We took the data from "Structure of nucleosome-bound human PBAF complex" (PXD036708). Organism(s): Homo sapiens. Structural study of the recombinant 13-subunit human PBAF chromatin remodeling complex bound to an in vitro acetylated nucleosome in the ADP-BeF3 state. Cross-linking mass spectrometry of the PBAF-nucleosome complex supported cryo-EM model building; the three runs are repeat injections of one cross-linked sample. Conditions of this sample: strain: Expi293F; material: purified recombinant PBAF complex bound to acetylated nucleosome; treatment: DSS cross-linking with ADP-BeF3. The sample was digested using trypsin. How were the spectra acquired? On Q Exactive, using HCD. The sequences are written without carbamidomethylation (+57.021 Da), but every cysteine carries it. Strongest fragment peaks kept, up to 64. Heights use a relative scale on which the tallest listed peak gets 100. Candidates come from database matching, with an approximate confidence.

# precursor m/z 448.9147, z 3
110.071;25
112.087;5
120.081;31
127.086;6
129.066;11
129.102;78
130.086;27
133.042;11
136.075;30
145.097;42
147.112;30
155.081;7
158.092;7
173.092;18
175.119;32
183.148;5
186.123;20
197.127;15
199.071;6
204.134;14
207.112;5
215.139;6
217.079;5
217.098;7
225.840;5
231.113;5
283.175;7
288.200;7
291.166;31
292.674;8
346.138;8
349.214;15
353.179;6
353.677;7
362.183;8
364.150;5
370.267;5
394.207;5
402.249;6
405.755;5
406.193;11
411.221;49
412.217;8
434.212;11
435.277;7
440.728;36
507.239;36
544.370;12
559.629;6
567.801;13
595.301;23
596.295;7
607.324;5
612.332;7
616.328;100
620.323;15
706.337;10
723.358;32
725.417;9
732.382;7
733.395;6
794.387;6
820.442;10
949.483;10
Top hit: IPGKESLITDSGK 0.99
Elemental formula: C58H101N15O21 | Calculated monoisotopic mass: 1343.7296 Da | Error: -5.5 ppm | Share of listed intensity explained: 50% | Bonds covered: 11 of 12 | Precursor neutral mass: 1343.722 Da | Residues whose order the peaks leave open: G3-K4
Annotation: [(129.102, "y1-18"), (130.086, "y1-17"), (147.112, "y1"), (183.148, "a2"), (186.123, "y2-18"), (204.134, "y2"), (283.175, "internal-PGK"), (291.166, "y3"), (406.193, "y4"), (411.221, "y12(3+)"), (412.217, "internal-PGKE"), (507.239, "y5"), (567.801, "y11(2+)"), (595.301, "b6-17"), (607.324, "y12-18(2+)"), (612.332, "b6"), (616.328, "y12(2+)"), (620.323, "y6"), (725.417, "b7"), (820.442, "y8"), (949.483, "y9")]